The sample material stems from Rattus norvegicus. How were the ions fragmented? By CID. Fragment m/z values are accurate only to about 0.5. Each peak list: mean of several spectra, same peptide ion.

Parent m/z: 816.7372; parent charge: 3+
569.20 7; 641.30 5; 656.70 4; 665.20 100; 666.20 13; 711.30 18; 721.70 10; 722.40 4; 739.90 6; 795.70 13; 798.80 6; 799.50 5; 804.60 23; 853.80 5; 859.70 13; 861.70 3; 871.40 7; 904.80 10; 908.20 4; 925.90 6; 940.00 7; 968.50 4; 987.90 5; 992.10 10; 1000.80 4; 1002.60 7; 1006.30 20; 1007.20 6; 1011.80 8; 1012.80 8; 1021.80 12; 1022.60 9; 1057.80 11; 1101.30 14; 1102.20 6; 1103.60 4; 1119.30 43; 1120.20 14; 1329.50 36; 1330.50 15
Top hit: LVNVSSM(ox)GAMIPFQM(ox)VAAYASTK - tentative; alternatively LVNVSSMGAM(ox)IPFQM(ox)VAAYASTK - doubtful
Localization is not certain.
From protein: Estradiol 17-beta-dehydrogenase 2 (Hsd17b2, Q62730)
Fragment annotation (first sequence):
  569.20 y5
  665.20 y12^2
  711.30 y7
  721.70 y13^2
  904.80 b17^2
  968.50 y18^2
  1006.30 b10
  1007.20 b10+i
  1011.80 y19^2
  1021.80 b19^2
  1057.80 b20^2
  1101.30 b21^2 or b11-H2O
  1119.30 b11
  1120.20 b11+i
  1329.50 y12
  1330.50 y12+i